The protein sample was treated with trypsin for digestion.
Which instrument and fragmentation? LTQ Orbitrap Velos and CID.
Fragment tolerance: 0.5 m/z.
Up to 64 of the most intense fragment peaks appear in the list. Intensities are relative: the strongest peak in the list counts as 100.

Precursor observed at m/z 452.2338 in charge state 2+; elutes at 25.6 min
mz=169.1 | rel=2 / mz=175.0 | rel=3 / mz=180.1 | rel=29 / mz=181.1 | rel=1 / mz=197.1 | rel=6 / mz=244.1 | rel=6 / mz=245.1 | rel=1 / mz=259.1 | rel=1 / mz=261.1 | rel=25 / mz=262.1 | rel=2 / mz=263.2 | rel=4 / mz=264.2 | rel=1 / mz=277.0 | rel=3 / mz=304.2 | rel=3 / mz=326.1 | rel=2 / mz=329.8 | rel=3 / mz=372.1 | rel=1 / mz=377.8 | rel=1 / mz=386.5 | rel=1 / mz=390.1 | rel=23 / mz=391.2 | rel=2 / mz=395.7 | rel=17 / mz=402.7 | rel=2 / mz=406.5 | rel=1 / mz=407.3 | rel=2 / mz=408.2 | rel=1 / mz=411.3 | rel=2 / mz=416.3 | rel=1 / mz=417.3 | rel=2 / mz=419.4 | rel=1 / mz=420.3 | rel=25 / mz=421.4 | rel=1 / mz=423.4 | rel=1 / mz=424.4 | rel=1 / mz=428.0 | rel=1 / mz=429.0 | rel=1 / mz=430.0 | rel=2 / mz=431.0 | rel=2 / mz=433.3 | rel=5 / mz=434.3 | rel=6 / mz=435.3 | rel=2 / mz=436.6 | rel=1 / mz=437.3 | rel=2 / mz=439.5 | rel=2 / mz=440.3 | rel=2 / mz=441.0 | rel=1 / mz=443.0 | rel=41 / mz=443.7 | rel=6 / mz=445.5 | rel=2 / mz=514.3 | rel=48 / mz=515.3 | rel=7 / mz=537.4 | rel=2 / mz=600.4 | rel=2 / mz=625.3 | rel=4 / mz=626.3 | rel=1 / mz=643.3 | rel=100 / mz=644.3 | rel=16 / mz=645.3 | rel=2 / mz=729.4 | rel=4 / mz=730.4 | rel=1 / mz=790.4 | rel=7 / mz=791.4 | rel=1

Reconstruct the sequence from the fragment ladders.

Precursor: m/z 452.2338; charge: 2+; neutral mass: 902.453 Da.

The y series goes from the C-terminus, and its starting value is water plus a proton (19.018):
y1 175.0: +156.0 = R
y2 304.2: +129.2 = E
y3 417.3: +113.1 = L/I
y4 514.3: +97.0 = P
y5 643.3: +129.0 = E
y6 790.4: +147.1 = tentatively F, or M(+15.99)
Intact peptide (MH+) less the final y ion: 113.1 = L/I

b series read N-terminus first; origin at a proton (1.007):
b2 261.1: +260.1 = a gap that fits E + M, or F + L/I, or L/I + M(+15.99), or P + Y (order open)
b3 390.1: +129.0 = E
b ion 729.4: +339.3 = a gap (residues unknown)
Step from the last b ion to MH+ less water: 156.0 = R

These steps get as far as L(147.1 Da)EPLER, leaving the gaps open. Any L could be I.

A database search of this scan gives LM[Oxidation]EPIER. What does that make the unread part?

The gap of 147.1 is M[Oxidation], calculated 147.035.
Whole peptide: calculated 902.453 Da, measured 902.453.

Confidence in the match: high, 99%
Explained peaks:
ion	m/z
y5	643.3
y4	514.3
precursor-H2O++	443.0
b2	261.1
b3	390.1
y6++	395.7
y5 iso1	644.3
y4 iso1	515.3
y6	790.4
y5-H2O	625.3
b6	729.4
y1	175.0
y2	304.2
y3	417.3
b3 iso1	391.2
y6 iso1	791.4
b6 iso1	730.4